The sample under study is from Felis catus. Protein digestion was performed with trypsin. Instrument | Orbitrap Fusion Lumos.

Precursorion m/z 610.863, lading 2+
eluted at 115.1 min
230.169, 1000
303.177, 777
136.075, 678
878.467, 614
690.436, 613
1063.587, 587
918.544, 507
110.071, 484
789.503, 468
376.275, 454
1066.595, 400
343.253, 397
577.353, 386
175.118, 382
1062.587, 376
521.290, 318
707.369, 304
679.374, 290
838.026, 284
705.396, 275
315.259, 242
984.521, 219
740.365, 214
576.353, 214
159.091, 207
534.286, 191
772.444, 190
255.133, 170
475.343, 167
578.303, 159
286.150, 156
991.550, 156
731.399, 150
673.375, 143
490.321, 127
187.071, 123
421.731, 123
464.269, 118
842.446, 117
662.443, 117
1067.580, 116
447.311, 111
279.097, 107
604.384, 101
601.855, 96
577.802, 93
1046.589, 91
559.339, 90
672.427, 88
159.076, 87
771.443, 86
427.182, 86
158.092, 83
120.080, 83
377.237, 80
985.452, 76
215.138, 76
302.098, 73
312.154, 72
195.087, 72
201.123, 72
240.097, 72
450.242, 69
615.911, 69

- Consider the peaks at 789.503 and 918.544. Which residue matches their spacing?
  Gap: 129.041 | Match: glutamate (E) | Residue mass: 129.043

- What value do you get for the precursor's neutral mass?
  With 1.00728 as the proton mass, (m/z − 1.00728) × 2 = 1219.711 Da.

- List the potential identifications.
    [TMT6plex]-IFSIVEQR | secure

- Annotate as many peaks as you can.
  120.08  immonium F
158.09  y1-17
175.12  y1
230.17  tag ion
286.15  y2-17
303.18  y2
315.26  a1
343.25  b1
490.32  b2
559.34  b3-18
577.35  b3
601.86  precursor-18^2
662.44  a4
672.43  b4-18
690.44  b4
731.40  y6
789.50  b5
878.47  y7
918.54  b6

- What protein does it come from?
  histidine--tRNA ligase (HARS2, A0ABI8ABX6), residues 414 to 421; number of other genes with the same peptide: 1.